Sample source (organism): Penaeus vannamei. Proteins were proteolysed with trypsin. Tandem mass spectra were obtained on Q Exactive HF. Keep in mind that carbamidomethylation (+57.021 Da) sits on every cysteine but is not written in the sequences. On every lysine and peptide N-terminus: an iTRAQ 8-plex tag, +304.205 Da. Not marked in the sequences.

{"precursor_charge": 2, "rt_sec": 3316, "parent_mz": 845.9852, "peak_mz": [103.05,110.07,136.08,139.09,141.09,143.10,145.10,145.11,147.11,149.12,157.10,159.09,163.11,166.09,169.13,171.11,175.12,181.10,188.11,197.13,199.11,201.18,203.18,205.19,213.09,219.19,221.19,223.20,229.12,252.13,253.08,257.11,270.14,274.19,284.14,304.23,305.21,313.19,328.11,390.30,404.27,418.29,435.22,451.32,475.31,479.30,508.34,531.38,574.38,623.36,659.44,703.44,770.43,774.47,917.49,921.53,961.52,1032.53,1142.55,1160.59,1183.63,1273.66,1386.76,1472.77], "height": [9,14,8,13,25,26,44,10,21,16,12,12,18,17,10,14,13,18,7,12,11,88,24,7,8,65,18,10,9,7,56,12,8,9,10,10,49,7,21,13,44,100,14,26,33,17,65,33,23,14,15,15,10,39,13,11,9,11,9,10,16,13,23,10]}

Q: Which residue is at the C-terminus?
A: Lysine [K].

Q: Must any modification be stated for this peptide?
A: Yes, the peptide carries deamidation on N4 and deamidation on N7.

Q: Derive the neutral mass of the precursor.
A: 1689.956 Da, obtained as 2 × (m/z − 1.00728).

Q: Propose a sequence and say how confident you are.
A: LLQN(deam)FFN(deam)GK 99%

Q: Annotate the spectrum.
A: a1 (390.30), b1 (418.29), y1 (451.32), y2 (508.34), b2 (531.38), y3 (623.36), b3 (659.44), y4 (770.43), b4 (774.47), y5 (917.49), b5 (921.53), y6 (1032.53), y7 (1160.59), b7 (1183.63), y8 (1273.66)

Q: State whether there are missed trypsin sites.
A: No missed cleavages.

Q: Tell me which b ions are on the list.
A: b1, b2, b3, b4, b5 and b7.

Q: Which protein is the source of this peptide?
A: Heat shock protein 70 (C7M84_020136, A0A423SCR7), residues 330 to 338.